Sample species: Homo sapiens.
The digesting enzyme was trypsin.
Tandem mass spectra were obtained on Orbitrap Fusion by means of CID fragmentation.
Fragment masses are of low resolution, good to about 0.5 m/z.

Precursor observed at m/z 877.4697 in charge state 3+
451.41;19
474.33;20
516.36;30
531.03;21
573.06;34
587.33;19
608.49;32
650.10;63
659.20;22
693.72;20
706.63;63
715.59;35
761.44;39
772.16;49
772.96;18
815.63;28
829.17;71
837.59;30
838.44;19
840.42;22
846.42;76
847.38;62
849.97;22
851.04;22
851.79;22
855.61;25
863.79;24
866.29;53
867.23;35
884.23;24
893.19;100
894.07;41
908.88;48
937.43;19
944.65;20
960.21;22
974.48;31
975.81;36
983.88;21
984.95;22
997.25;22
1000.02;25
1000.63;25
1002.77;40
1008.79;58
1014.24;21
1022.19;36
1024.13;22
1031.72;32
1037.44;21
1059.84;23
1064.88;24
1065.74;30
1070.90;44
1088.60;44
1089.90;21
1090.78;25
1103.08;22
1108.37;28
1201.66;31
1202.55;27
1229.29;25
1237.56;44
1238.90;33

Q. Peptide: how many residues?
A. 21 residues.

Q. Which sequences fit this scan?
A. [TMTpro]-QGAIYHGLATLLNQPSPMMQR, 0.99

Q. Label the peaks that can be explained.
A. b7^2 (516.36) | b8^2 (573.06) | b9^2 (608.49) | b10^2 (659.20) | b11^2 (715.59) | b12^2 (772.16) | y15^2 or b13^2 (829.17) | b5 (837.59) | b5 13C (838.44) | y7 (846.42) | b14-H2O^2 (884.23) | b14^2 (893.19) | y8 (974.48) | b7 (1031.72) | y9 (1088.60) | y10 (1201.66) | y10 13C (1202.55)